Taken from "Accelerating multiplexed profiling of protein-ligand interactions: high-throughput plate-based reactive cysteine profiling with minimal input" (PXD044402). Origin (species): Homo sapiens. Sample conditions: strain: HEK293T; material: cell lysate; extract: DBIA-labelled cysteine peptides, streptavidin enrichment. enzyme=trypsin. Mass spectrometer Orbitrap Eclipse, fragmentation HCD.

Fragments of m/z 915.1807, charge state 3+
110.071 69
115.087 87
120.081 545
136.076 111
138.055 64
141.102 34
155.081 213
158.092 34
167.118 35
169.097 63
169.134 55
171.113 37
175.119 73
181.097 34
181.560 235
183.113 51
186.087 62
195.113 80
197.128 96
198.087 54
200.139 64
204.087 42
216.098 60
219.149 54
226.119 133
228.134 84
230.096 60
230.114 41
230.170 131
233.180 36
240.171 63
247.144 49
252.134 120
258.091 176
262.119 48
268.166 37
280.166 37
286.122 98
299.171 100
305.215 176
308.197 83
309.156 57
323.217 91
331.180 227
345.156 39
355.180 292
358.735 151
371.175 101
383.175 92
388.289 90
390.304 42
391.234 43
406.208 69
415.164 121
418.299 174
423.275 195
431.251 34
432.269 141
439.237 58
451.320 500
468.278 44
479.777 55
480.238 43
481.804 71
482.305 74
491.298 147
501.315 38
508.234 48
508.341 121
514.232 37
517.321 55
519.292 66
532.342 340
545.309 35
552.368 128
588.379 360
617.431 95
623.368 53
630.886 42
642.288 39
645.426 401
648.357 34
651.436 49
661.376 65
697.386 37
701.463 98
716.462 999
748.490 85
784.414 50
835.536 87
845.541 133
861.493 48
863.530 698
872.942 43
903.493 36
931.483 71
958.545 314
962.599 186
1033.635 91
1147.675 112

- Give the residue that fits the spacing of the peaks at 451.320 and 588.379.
  The gap equals 137.059 and corresponds to histidine (H), which has a residue mass of 137.059.

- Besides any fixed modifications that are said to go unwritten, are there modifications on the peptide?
  Yes. What should be reported: a TMTpro tag on the N-terminus, carbamidomethylation on C15 and a TMTpro tag on K18.

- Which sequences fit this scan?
  1. [TMTpro]-LNLAFVANLFNTYPC[Carbamidomethyl]LHK[TMTpro] [99%]

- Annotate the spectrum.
  y1 = 451.320; y2 = 588.379; y3 = 701.463; y4 = 861.493; y4^2 = 431.251; y5 = 958.545; y5^2 = 479.777; b1 = 418.299; b2 = 532.342; b3 = 645.426; b4 = 716.462; b5 = 863.530; b6 = 962.599; b7 = 1033.635; b8 = 1147.675; a1 = 390.304; a3 = 617.431; a5 = 835.536; int(AN-CO) = 158.092; int(VA) = 171.113; int(AN) = 186.087; int(NT-H2O) = 198.087; int(NL-CO) = 200.139; int(NT) = 216.098; int(FV-CO) = 219.149; int(NL) = 228.134; int(PC[Carbamidomethyl]-CO) = 230.096; int(FV) = 247.144; int(PC[Carbamidomethyl]) = 258.091; int(FN) = 262.119; int(NLA) = 299.171; int(PC[Carbamidomethyl]L) = 371.175; int(PC[Carbamidomethyl]LH) = 508.234; imm. H = 110.071; imm. F = 120.081; imm. Y = 136.076; tag ion = 305.215

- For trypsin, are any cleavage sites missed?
  None were missed.

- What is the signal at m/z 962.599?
  What appears at m/z 962.599 is b6, namely the first 6 residues (LNLAFV), charge 1+.

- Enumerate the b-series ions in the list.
  b1, b2, b3, b4, b5, b6, b7 and b8.

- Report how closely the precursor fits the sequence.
  Error in ppm: +1.0 (calculated m/z 915.1798).